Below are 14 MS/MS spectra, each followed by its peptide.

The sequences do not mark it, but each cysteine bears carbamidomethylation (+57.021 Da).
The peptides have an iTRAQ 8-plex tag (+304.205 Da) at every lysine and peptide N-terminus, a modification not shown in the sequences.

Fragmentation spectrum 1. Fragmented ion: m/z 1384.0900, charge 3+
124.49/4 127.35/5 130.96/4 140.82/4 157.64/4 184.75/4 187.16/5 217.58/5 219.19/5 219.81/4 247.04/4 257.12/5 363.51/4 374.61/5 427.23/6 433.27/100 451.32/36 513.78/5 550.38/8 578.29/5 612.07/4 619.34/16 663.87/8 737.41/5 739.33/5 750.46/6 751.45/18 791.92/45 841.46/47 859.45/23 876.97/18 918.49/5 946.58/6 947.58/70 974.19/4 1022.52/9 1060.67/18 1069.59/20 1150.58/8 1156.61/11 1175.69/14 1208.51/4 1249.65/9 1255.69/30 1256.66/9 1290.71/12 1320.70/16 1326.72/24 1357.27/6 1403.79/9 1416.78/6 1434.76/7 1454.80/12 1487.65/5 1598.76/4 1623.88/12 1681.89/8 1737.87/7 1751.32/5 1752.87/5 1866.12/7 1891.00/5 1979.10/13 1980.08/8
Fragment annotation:
- 451.32: y1
- 550.38: y2
- 751.45: y4
- 947.58: y6
- 1060.67: y7
- 1175.69: y8
- 1290.71: y9
- 1403.79: y10
- 1623.88: y12
- 433.27: b1
- 859.45: b5
- 1069.59: b7
- 1156.61: b8
- 1255.69: b9
- 1326.72: b10
- 1454.80: b11
- 1681.89: b13
- 1979.10: b16
- 1891.00: y15-NH3
- 257.12: int QQ
- 427.23: int VAQQ
Leading candidate: QPQNSPLSVAQQVALIYTGINGYLDDLPVSNVK [99%]
Error: -2.2 ppm; Bond coverage: 18 of 32; Protein match: ATP synthase subunit alpha, chloroplastic (atpA, A0T0F1); Species: Phaeodactylum tricornutum; Neutral mass: 4149.248 Da

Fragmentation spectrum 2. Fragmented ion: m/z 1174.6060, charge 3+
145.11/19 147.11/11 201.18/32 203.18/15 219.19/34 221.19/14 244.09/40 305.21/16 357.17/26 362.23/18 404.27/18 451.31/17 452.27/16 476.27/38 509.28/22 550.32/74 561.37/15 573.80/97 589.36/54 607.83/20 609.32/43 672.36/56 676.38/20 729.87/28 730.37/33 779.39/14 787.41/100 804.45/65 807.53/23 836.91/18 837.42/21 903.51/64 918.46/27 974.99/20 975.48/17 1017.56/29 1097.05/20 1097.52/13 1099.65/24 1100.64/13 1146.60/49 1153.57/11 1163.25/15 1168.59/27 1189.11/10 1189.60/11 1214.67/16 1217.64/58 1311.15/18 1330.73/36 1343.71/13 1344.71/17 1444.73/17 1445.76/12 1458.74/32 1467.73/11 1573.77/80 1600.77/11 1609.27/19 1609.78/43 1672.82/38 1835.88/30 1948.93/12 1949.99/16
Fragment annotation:
- 451.31: y1
- 807.53: y4
- 404.27: y4²⁺
- 1099.65: y6
- 550.32: y6²⁺
- 1214.67: y7
- 607.83: y7²⁺
- 1343.71: y8
- 672.36: y8²⁺
- 1458.74: y9
- 729.87: y9²⁺
- 1573.77: y10
- 1672.82: y11
- 836.91: y11²⁺
- 1835.88: y12
- 918.46: y12²⁺
- 974.99: y13²⁺
- 362.23: b1
- 476.27: b2
- 589.36: b3
- 676.38: b4
- 804.45: b5
- 903.51: b6
- 1017.56: b7
- 1146.60: b8
- 1217.64: b9
- 1330.73: b10
- 561.37: a3
- 1168.59: precursor-H2O³⁺
- 244.09: int NE
- 357.17: int LNE
- 305.21: whole tag
- 730.37: y9²⁺+i
- 837.42: y11²⁺+i
- 1344.71: y8+i
Leading candidate: GNLSQVNEALNELYVDDEDYESLRK [99%]
Error: +5.1 ppm; Bond coverage: 20 of 24; Protein match: Clathrin heavy chain (CHC, B7G4Y3); Species: Phaeodactylum tricornutum; Neutral mass: 3520.796 Da

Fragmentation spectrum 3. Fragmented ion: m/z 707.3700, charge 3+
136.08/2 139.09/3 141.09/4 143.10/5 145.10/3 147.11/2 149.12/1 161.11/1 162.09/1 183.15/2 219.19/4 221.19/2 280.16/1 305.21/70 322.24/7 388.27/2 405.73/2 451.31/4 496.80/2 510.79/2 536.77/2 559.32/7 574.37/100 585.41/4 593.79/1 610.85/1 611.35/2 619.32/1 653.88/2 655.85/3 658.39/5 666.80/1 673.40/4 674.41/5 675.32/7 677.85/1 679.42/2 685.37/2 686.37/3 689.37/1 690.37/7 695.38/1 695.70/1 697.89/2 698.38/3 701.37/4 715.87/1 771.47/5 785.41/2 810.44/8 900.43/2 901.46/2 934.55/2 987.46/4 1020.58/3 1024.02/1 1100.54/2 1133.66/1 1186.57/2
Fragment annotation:
- 559.32: y5
- 280.16: y5²⁺
- 658.39: y6
- 771.47: y7
- 934.55: y8
- 715.87: y13²⁺
- 690.37: b4
- 901.46: b6
- 1186.57: b9
- 701.37: precursor-H2O³⁺
- 136.08: Y immonium
- 305.21: whole tag
Leading candidate: QDAAPNNGNYIVPSLSR [90%]
Error: -3.9 ppm; Bond coverage: 6 of 16; Protein match: Uncharacterized protein (PTTT1_LOCUS55555, A0A8J9X804); Species: Phaeodactylum tricornutum; Neutral mass: 2119.088 Da

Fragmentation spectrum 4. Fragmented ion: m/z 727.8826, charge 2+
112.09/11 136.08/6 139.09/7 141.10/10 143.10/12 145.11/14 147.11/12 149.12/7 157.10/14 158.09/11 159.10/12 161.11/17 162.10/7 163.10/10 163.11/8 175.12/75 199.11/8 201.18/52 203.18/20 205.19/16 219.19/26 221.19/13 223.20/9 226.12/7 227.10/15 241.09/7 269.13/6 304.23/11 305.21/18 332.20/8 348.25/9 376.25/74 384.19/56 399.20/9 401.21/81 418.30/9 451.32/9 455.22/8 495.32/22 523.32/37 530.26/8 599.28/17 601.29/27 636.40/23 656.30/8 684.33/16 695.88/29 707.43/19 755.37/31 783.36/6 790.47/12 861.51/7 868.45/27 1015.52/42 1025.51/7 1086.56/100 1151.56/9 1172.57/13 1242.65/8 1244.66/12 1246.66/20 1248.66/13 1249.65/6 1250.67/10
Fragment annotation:
- 175.12: y1
- 401.21: y3
- 530.26: y4
- 601.29: y5
- 376.25: b1
- 523.32: b2
- 636.40: b3
- 707.43: b4
- 158.09: y1-NH3
- 384.19: y3-NH3
- 684.33: y6-CH4SO
- 755.37: y7-CH4SO
- 868.45: y8-CH4SO
- 1015.52: y9-CH4SO
- 790.47: b5-CH4SO
- 861.51: b6-CH4SO
- 348.25: a1
- 495.32: a2
- 695.88: precursor-CH4SO²⁺
- 332.20: int FLA
- 112.09: R-NH3 immonium
- 305.21: whole tag
Leading candidate: AFLAM(ox)AEPER [99%]
Error: -2.4 ppm; Bond coverage: 8 of 9; Protein match: Glutamate dehydrogenase (PTTT1_LOCUS39796, A0A8J9SBD7); Species: Phaeodactylum tricornutum; Neutral mass: 1453.751 Da

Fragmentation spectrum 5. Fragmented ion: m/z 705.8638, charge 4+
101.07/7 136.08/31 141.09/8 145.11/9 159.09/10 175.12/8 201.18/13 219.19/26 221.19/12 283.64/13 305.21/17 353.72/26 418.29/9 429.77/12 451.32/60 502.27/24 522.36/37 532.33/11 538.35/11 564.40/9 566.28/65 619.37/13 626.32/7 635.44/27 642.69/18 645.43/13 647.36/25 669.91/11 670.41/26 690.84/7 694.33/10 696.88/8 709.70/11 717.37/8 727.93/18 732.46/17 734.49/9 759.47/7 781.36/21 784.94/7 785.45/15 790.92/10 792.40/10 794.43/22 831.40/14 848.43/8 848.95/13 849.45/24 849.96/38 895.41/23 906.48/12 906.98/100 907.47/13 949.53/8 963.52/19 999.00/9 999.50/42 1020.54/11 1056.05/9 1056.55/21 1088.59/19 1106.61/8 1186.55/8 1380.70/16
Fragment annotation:
- 175.12: y1
- 566.28: y4
- 283.64: y4²⁺
- 694.33: y5
- 781.36: y6
- 895.41: y7
- 532.33: b3
- 647.36: b4
- 794.43: b5
- 670.41: b7²⁺
- 727.93: b8²⁺
- 785.45: b9²⁺
- 849.96: b10²⁺
- 906.98: b11²⁺
- 963.52: b12²⁺
- 1020.54: b13²⁺
- 502.27: y4-CH4SO
- 717.37: y6-CH4SO
- 619.37: a4
- 792.40: int KDDE
- 101.07: Q immonium
Leading candidate: GGLDFLKDDENINSQPFM(ox)R [99%]
Error: -4.0 ppm; Bond coverage: 13 of 18; Protein match: Ribulose bisphosphate carboxylase large chain (rbcL, Q9TK52); Species: Phaeodactylum tricornutum; Neutral mass: 2819.426 Da

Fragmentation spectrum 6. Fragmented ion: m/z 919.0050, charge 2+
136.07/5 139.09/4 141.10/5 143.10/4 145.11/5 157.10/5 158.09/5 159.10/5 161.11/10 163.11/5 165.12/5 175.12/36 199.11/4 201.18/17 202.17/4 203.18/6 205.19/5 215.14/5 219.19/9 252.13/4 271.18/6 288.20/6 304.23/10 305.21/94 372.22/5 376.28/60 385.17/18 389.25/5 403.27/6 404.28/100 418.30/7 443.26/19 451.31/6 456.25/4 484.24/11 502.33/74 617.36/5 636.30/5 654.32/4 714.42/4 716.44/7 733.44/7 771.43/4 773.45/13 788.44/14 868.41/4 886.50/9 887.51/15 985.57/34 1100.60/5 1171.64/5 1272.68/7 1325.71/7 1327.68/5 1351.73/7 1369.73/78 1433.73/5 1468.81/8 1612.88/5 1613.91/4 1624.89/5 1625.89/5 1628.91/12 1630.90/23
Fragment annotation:
- 175.12: y1
- 288.20: y2
- 389.25: y3
- 502.33: y4
- 617.36: y5
- 716.44: y6
- 1433.73: y13
- 404.28: b1
- 788.44: b5
- 887.51: b6
- 158.09: y1-NH3
- 271.18: y2-NH3
- 372.22: y3-NH3
- 886.50: y8-CH4SO
- 985.57: y9-CH4SO
- 1100.60: y10-CH4SO
- 1171.64: y11-CH4SO
- 1272.68: y12-CH4SO
- 1369.73: y13-CH4SO
- 376.28: a1
- 385.17: int PTAD
- 484.24: int PTADV
Leading candidate: VPTADVSM(ox)VDLTIR [99%]
Error: -0.8 ppm; Bond coverage: 9 of 13; Protein match: Glyceraldehyde-3-phosphate dehydrogenase (GapC2, Q9M7R3); Species: Phaeodactylum tricornutum; Neutral mass: 1835.995 Da

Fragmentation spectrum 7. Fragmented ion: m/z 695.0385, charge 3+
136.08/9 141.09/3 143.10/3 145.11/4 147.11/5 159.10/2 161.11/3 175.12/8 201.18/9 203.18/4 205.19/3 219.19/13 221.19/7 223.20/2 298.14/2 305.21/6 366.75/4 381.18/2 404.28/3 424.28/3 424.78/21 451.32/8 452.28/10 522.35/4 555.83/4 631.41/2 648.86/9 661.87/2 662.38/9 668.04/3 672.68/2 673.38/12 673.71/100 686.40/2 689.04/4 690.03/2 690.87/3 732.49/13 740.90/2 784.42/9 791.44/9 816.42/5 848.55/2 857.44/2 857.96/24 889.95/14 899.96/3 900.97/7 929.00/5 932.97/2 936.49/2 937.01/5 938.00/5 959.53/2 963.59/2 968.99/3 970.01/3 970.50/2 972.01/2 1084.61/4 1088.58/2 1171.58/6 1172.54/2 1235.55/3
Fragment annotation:
- 175.12: y1
- 848.55: y4
- 424.78: y4²⁺
- 963.59: y5
- 555.83: y6²⁺
- 816.42: y11²⁺
- 452.28: b1
- 1235.55: b8
- 784.42: y11-CH4SO²⁺
- 424.28: a1
- 673.71: precursor-CH4SO³⁺
- 689.04: precursor-H2O³⁺
- 305.21: whole tag
Leading candidate: FSGTM(ox)EFDLQKR [90%]
Error: -4.4 ppm; Bond coverage: 5 of 11; Protein match: Plastid lipid-associated protein/fibrillin conserved domain-containing protein (PTTT1_LOCUS33885, A0A8J9X5W4); Species: Phaeodactylum tricornutum; Neutral mass: 2082.094 Da

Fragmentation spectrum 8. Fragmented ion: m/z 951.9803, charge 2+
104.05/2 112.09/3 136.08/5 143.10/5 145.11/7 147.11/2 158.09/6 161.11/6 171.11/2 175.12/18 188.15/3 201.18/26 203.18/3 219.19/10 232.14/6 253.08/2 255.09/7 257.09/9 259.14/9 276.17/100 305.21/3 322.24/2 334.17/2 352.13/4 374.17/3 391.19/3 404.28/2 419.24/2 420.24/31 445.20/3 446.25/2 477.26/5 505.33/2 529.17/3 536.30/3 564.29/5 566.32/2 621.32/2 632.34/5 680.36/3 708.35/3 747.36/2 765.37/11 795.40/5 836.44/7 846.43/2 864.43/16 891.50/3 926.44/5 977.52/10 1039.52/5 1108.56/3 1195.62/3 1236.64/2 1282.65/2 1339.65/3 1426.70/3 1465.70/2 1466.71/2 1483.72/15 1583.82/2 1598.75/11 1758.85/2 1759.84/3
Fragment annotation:
- 175.12: y1
- 276.17: y2
- 391.19: y3
- 632.34: y6
- 795.40: y7
- 926.44: y8
- 1039.52: y9
- 1195.62: y11
- 1282.65: y12
- 1339.65: y13
- 1426.70: y14
- 1483.72: y15
- 420.24: b1
- 477.26: b2
- 564.29: b3
- 621.32: b4
- 708.35: b5
- 765.37: b6
- 864.43: b7
- 977.52: b8
- 1108.56: b9
- 158.09: y1-NH3
- 259.14: y2-NH3
- 374.17: y3-NH3
- 445.20: y4-NH3
- 1465.70: y15-H2O
- 747.36: b6-H2O
- 846.43: b7-H2O
- 536.30: a3
- 836.44: a7
- 171.11: int GL
- 352.13: int MYG
- 104.05: M immonium
- 112.09: R-NH3 immonium
- 136.08: Y immonium
- 305.21: whole tag
- 1466.71: y15-H2O+i
Leading candidate: DGSGSGVLMYGLADTR [99%]
Error: +0.0 ppm; Bond coverage: 13 of 15; Protein match: Iron starvation induced protein (ISIP2A, B7FYL2); Species: Phaeodactylum tricornutum; Neutral mass: 1901.946 Da

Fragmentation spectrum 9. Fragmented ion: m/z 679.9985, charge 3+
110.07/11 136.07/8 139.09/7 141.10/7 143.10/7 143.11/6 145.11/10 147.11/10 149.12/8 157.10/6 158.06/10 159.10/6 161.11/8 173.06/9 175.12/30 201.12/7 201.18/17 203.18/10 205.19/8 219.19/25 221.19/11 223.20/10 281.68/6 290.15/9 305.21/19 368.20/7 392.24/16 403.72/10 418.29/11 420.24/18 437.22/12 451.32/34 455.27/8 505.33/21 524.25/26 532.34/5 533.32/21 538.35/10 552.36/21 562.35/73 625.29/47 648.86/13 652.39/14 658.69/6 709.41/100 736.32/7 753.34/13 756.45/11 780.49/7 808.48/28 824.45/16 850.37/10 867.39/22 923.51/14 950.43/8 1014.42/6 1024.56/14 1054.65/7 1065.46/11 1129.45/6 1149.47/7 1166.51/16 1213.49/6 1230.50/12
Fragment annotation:
- 175.12: y1
- 290.15: y2
- 437.22: y3
- 524.25: y4
- 625.29: y5
- 753.34: y6
- 867.39: y7
- 1014.42: y8
- 1129.45: y9
- 1230.50: y10
- 392.24: b1
- 505.33: b2
- 562.35: b3
- 709.41: b4
- 808.48: b5
- 1024.56: b7
- 736.32: y6-NH3
- 850.37: y7-NH3
- 950.43: y8-CH4SO
- 1065.46: y9-CH4SO
- 1166.51: y10-CH4SO
- 1213.49: y10-NH3
- 780.49: a5
- 201.12: int VT
- 305.21: whole tag
Leading candidate: SLGFVTDM(ox)NQTSFDR [99%]
Error: -2.1 ppm; Bond coverage: 14 of 14; Protein match: Biotin carboxylase (ACC2, B7GEB5); Species: Phaeodactylum tricornutum; Neutral mass: 2036.974 Da

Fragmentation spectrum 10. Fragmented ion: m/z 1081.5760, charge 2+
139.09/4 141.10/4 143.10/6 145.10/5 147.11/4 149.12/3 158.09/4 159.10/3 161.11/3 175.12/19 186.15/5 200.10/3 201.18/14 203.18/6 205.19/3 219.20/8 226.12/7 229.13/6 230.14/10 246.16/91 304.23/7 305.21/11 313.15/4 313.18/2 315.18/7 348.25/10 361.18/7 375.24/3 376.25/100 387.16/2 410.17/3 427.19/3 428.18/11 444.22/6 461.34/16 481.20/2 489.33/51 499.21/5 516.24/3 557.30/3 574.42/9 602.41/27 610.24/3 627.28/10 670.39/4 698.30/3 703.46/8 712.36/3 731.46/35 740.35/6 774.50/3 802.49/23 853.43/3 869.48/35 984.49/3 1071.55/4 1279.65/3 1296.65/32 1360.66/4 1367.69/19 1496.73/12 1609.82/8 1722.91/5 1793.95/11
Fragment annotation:
- 175.12: y1
- 246.16: y2
- 361.18: y3
- 1360.66: y12
- 376.25: b1
- 489.33: b2
- 602.41: b3
- 731.46: b4
- 802.49: b5
- 158.09: y1-NH3
- 229.13: y2-NH3
- 444.22: y4-CH4SO
- 557.30: y5-CH4SO
- 869.48: y8-CH4SO
- 516.24: y9-NH3²⁺
- 1296.65: y12-CH4SO
- 1367.69: y13-CH4SO
- 1496.73: y14-CH4SO
- 1609.82: y15-CH4SO
- 348.25: a1
- 461.34: a2
- 574.42: a3
- 703.46: a4
- 774.50: a5
- 200.10: int AQ
- 226.12: int PQ
- 313.18: int AQL
- 428.18: int PQSD
- 499.21: int PQSDA
- 627.28: int PQSDAQ
Leading candidate: ALLEAPQSDAQLIM(ox)DAR [99%]
Error: +0.9 ppm; Bond coverage: 8 of 16; Protein match: Protein transport protein SEC23 (Sec23, B7FP49); Species: Phaeodactylum tricornutum; Neutral mass: 2161.137 Da

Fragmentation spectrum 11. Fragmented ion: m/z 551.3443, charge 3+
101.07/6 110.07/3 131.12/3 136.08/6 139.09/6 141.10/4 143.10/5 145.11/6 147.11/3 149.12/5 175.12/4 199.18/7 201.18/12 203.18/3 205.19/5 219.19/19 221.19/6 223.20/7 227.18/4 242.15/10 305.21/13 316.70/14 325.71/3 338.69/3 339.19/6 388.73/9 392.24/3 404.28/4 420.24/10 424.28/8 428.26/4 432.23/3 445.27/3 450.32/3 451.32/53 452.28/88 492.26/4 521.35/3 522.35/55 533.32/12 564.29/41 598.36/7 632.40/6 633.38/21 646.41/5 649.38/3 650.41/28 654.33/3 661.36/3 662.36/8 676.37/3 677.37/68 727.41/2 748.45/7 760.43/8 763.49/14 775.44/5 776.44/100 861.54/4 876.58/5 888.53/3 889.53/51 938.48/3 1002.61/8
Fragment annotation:
- 451.32: y1
- 522.35: y2
- 650.41: y3
- 325.71: y3²⁺
- 763.49: y4
- 876.58: y5
- 392.24: b1
- 564.29: b3
- 677.37: b4
- 776.44: b5
- 889.53: b6
- 1002.61: b7
- 632.40: y3-H2O
- 633.38: y3-NH3
- 649.38: a4
- 748.45: a5
- 199.18: int LL-CO
- 227.18: int LL
- 242.15: int LQ
- 101.07: Q immonium
- 305.21: whole tag
Leading candidate: SGDLVLLQAK [99%]
Error: -1.2 ppm; Bond coverage: 8 of 9; Protein match: Uncharacterized protein (PTTT1_LOCUS46537, A0A8J9X827); Species: Phaeodactylum tricornutum; Neutral mass: 1651.011 Da

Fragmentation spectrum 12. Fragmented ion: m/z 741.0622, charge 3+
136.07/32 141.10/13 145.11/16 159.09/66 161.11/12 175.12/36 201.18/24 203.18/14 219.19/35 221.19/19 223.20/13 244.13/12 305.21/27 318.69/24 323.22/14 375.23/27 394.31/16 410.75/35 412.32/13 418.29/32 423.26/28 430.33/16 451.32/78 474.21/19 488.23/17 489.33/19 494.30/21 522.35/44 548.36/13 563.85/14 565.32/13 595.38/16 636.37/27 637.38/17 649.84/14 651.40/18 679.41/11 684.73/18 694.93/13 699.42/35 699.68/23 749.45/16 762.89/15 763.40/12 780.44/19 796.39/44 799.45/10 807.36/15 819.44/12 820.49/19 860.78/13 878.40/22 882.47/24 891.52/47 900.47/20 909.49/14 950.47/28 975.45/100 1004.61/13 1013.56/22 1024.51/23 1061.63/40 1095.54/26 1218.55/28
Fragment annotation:
- 175.12: y1
- 796.39: y7
- 909.49: y8
- 1024.51: y9
- 1095.54: y10
- 418.29: b1
- 565.32: b2
- 799.45: b4
- 900.47: b5
- 1013.56: b6
- 882.47: b5-H2O
- 136.07: Y immonium
- 305.21: whole tag
Leading candidate: LM(ox)YATLLADLGYQTTAR [98%]
Error: -5.4 ppm; Bond coverage: 10 of 16; Protein match: WW domain-containing protein (PHATRDRAFT_49065, B7G9D5); Species: Phaeodactylum tricornutum; Neutral mass: 2220.165 Da

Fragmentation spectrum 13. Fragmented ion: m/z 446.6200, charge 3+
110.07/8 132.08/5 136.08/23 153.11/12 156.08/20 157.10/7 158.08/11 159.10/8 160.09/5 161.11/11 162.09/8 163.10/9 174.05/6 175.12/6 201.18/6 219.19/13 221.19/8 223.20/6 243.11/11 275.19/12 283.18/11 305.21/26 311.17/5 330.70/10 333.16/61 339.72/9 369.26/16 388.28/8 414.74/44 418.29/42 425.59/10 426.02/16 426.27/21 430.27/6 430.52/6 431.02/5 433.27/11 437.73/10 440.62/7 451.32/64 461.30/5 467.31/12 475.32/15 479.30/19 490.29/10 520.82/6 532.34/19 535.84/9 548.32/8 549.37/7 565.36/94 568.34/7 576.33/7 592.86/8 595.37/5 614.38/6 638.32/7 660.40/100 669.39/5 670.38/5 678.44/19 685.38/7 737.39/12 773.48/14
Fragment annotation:
- 451.32: y1
- 565.36: y2
- 283.18: y2²⁺
- 678.44: y3
- 339.72: y3²⁺
- 418.29: b1
- 475.32: b2
- 532.34: b3
- 660.40: b4
- 773.48: b5
- 243.11: int GGQ
- 305.21: whole tag
Leading candidate: IGGQINK [99%]
Error: +7.0 ppm; Bond coverage: 6 of 6; Protein match: Uncharacterized protein (PTTT1_LOCUS32967, A0A8J9T7B6); Species: Phaeodactylum tricornutum; Neutral mass: 1336.838 Da

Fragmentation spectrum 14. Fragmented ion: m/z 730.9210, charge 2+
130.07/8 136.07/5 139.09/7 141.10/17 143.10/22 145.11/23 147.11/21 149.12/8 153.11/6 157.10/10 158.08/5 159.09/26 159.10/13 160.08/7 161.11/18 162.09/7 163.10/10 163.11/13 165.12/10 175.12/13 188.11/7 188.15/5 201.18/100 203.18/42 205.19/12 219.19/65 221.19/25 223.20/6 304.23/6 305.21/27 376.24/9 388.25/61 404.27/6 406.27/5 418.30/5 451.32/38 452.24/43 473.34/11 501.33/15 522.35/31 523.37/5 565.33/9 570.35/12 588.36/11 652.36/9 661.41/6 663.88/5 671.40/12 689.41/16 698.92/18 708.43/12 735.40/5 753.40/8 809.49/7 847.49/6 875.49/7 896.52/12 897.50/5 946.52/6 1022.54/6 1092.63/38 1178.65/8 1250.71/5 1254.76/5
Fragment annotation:
- 451.32: y1
- 522.35: y2
- 708.43: y3
- 809.49: y4
- 896.52: y5
- 452.24: b1
- 565.33: b2
- 652.36: b3
- 753.40: b4
- 501.33: b2-CH4SO
- 588.36: b3-CH4SO
- 689.41: b4-CH4SO
- 735.40: b4-H2O
- 875.49: b5-CH4SO
- 946.52: b6-CH4SO
- 698.92: precursor-CH4SO²⁺
- 159.09: W immonium
- 305.21: whole tag
Leading candidate: M(ox)LSTWAK [99%]
Error: -3.0 ppm; Bond coverage: 6 of 6; Protein match: Long-chain acyl-CoA synthetase 4 (U5TS58); Species: Phaeodactylum tricornutum; Neutral mass: 1459.827 Da

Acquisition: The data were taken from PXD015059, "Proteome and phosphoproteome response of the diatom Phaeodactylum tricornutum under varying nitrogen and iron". Sample species: Phaeodactylum tricornutum. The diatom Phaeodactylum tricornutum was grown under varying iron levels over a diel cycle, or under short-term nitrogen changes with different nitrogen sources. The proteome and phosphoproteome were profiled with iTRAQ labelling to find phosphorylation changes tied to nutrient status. Protein digestion was performed with trypsin. These spectra were measured on LTQ Orbitrap Velos.